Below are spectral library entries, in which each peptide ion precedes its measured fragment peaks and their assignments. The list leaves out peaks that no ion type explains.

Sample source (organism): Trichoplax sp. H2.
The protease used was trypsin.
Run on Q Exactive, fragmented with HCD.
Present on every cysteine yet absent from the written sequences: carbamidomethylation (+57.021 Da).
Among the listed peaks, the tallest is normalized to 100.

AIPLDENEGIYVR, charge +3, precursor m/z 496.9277
70.066=18 = P immonium
72.081=10 = V immonium
84.045=6 = E-H2O immonium
86.097=100 = L/I immonium
87.056=2 = N immonium
88.040=2 = D immonium
102.055=6 = E immonium
136.075=12 = Y immonium
143.118=2 = internal-GI-CO
157.133=16 = a2
158.092=1 = y1-NH3
171.113=2 = internal-GI
175.119=9 = y1
183.149=7 = internal-IP-CO
185.128=3 = b2
211.144=2 = internal-IP
274.186=2 = y2
326.172=3 = internal-PLD
437.250=9 = y3
550.336=2 = y4
607.358=5 = y5
Probability: 99%

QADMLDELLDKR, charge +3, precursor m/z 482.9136
102.055=21 = E immonium
104.053=16 = M immonium
175.119=42 = y1
183.075=12 = b2-NH3
229.119=15 = internal-LD
245.076=14 = internal-DE
303.214=100 = y2
315.133=10 = b3
378.224=13 = y6-H2O(2+)
418.240=18 = y3
444.740=15 = y7(2+)
476.907=13 = precursor-H2O(3+)
477.242=19 = precursor-NH3(3+)
501.280=37 = y8(2+)
531.322=53 = y4
644.403=19 = y5
657.265=10 = b6-NH3
Probability: 99%

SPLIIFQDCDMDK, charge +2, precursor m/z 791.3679
120.081=89 = F immonium
129.102=7 = y1-H2O
147.113=13 = y1
157.097=23 = a2
185.092=21 = b2
280.166=7 = b3-H2O
298.176=100 = b3
324.226=7 = internal-PLI
383.264=19 = a4
411.259=34 = b4
524.345=18 = b5
668.241=5 = y5
783.263=8 = y6
894.300=5 = y7-NH3
1058.399=25 = y8
1171.476=51 = y9
1284.561=23 = y10
Probability: 99%

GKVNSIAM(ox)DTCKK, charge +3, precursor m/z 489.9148
129.102=100 = y1-H2O
130.086=8 = y1-NH3
147.113=9 = y1
169.098=5 = b2-NH3
186.123=26 = b2
267.181=8 = b3-H2O
283.140=3 = internal-VNS-H2O
285.190=3 = b3
301.150=3 = internal-VNS
315.166=2 = internal-NSI
403.197=4 = y7-CH4SO(2+)
435.195=7 = y7(2+)
468.251=2 = b5-H2O
468.579=10 = precursor-CH4SO(3+)
484.235=7 = precursor-NH3(3+)
486.262=4 = b5
535.252=3 = y9(2+)
536.285=10 = y4
592.275=10 = y10(2+)
609.808=3 = y11-CH4SO(2+)
641.807=8 = y11(2+)
651.312=10 = y5
734.350=3 = y6-CH4SO
798.344=2 = y6
805.381=3 = y7-CH4SO
869.377=8 = y7
Probability: 99%

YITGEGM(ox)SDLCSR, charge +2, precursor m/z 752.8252
133.043=7 = C(cam) immonium
136.076=79 = Y immonium
159.076=7 = internal-TG
175.119=16 = y1
249.160=100 = a2
262.150=6 = y2
277.155=21 = b2
288.117=5 = internal-TGE
378.203=5 = b3
422.184=8 = y3
535.262=15 = y4
614.751=5 = y11(2+)
737.319=18 = y6
877.379=24 = y8-CH4SO
941.373=24 = y8
1127.436=17 = y10
1164.483=18 = y11-CH4SO
1228.481=22 = y11
Probability: 99%